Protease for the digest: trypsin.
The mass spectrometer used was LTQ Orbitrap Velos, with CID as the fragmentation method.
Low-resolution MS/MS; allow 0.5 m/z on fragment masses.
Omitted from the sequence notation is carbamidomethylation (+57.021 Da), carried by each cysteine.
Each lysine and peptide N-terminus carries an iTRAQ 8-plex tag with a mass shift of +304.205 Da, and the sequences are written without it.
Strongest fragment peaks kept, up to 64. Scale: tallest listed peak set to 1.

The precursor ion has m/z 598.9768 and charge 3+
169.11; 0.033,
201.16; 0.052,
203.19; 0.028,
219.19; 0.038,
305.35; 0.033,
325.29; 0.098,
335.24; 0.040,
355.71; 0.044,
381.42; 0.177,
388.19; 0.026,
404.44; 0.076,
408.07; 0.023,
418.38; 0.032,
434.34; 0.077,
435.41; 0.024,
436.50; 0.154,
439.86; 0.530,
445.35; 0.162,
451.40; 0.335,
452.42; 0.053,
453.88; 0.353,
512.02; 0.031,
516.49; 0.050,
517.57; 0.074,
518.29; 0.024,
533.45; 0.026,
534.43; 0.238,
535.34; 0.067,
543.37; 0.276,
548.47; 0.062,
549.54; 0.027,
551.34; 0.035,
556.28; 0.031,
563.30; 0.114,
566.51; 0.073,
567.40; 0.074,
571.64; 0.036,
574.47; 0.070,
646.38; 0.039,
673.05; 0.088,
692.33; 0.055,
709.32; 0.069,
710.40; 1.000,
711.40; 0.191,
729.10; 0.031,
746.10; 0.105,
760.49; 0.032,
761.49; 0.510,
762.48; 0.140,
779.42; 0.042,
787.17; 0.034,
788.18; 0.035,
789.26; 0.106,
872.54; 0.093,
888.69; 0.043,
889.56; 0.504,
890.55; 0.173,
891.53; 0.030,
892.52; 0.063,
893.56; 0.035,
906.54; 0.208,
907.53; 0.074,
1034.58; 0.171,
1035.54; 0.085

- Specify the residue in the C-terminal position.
  Lysine, i.e. K.

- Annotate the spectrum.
  y1 (451.40) | y3 (761.49) | y3²⁺ (381.42) | y4 (889.56) | y4²⁺ (445.35) | y6²⁺ (543.37) | b2 (563.30) | b3 (710.40) | b4²⁺ (404.44) | b5 (906.54) | b5²⁺ (453.88) | b6 (1034.58) | b8²⁺ (673.05) | y4-NH3 (872.54) | y1 M+1 (452.42) | b3 M+1 (711.40) | y3 M+1 (762.48) | y4 M+1 (890.55) | b5 M+1 (907.53) | b6 M+1 (1035.54)

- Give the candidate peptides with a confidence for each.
  EEM[Oxidation]PVQYM[Oxidation]K (prob. 0.99)

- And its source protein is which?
  Beta-hexosaminidase subunit alpha (Hexa, Q641X3, Rattus norvegicus), residues 393 to 401.

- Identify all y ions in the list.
  y1, y3, y4 and y6.